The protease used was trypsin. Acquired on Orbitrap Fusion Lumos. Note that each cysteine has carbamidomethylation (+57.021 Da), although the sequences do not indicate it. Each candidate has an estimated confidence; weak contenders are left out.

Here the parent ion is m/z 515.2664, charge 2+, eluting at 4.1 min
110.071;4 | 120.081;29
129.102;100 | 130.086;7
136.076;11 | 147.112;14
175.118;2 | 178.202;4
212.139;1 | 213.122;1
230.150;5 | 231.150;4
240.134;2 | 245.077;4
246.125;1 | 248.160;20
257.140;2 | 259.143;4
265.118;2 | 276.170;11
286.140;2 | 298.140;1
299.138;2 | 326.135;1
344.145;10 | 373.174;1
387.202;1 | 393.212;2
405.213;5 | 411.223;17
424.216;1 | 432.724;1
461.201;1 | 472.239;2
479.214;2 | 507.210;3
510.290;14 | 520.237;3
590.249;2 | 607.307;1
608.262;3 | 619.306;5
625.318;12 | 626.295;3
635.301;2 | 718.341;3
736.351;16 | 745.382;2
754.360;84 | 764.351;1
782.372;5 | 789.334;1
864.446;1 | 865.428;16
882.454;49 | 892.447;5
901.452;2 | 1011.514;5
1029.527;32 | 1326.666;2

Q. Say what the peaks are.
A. 129.102 y1-H2O | 754.360 y6 | 882.454 y7 | 1029.527 parent | 120.081 immonium F | 248.160 y2 | 411.223 y3 | 865.428 y7-NH3 | 736.351 y6-H2O | 147.112 y1 | 510.290 y4 | 625.318 y5 | 136.076 immonium Y | 276.170 b2 | 344.145 int(EDV) | 130.086 y1-NH3 | 782.372 b6 | 230.150 y2-H2O | 619.306 b5 | 405.213 b3 | 245.077 int(ED) | 259.143 b2-NH3 | 507.210 int(EDVY) | 520.237 b4 | 479.214 int(DVYT) | 472.239 int(KEDV) | 265.118 int(YT) | 393.212 y3-H2O | 326.135 int(EDV-H2O) | 607.307 y5-H2O | 387.202 b3-H2O | 864.446 y7-H2O | 432.724 y7-H2O++ | 373.174 int(KED)

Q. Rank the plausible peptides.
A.
- FKEDVYTK, 99%

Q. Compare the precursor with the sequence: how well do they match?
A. Theoretical m/z = 515.2662, thus error = +0.4 ppm.

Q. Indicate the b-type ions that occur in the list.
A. b2, b3, b4, b5 and b6.

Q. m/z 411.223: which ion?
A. m/z 411.223 is due to y3, that is, the last 3 residues (YTK), charge 1+.

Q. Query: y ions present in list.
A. y1, y2, y3, y4, y5, y6 and y7.